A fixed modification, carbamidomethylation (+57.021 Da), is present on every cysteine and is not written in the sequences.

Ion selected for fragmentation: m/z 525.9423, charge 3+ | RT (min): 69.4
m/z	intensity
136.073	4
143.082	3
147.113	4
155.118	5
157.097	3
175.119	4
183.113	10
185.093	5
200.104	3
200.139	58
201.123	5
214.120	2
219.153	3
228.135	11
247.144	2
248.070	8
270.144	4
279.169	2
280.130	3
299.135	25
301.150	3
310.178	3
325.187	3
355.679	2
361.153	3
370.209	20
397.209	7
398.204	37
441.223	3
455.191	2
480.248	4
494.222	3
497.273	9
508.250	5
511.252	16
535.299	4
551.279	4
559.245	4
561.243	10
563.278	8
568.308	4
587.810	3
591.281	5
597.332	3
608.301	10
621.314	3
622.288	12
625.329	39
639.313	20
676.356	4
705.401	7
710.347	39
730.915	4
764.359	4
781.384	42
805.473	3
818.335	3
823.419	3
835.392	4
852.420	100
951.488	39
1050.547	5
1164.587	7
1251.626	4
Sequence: NLPSNVVAAAQNSYK [99%]
Modifications: none | Chemical formula: C68H110N20O23 | Theoretical neutral mass: 1574.8053 Da | Matched intensity: 79% | Precursor neutral mass: 1574.805 Da | Peptide ends: one end was not made by the enzyme | Stretches of unproven order: N1-L2
Interpreted peaks: 147.113 -> y1 | 310.178 -> y2 | 397.209 -> y3 | 511.252 -> y4 | 639.313 -> y5 | 710.347 -> y6 | 355.679 -> y6²⁺ | 781.384 -> y7 | 852.420 -> y8 | 951.488 -> y9 | 1050.547 -> y10 | 1164.587 -> y11 | 1251.626 -> y12 | 228.135 -> b2 | 325.187 -> b3 | 625.329 -> b6 | 494.222 -> y4-NH3 | 622.288 -> y5-NH3 | 764.359 -> y7-NH3 | 835.392 -> y8-NH3 | 508.250 -> b5-H2O | 608.301 -> b6-NH3 | 200.139 -> a2 | 597.332 -> a6 | 143.082 -> internal AA | 157.097 -> internal PS-CO | 185.093 -> internal PS | 200.104 -> internal AQ | 214.120 -> internal NV | 299.135 -> internal PSN | 301.150 -> internal SNV | 398.204 -> internal PSNV | 497.273 -> internal PSNVV | 568.308 -> internal PSNVVA | 136.073 -> imm Y

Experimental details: The sample: organism: Lepyronia quadrangularis; material: spermatostyles (pooled from several males); extract: SDS-PAGE gel slice, in-gel tryptic digest; fraction: gel slice 4. The sample was digested using trypsin. The spectra were recorded on Orbitrap Fusion Lumos.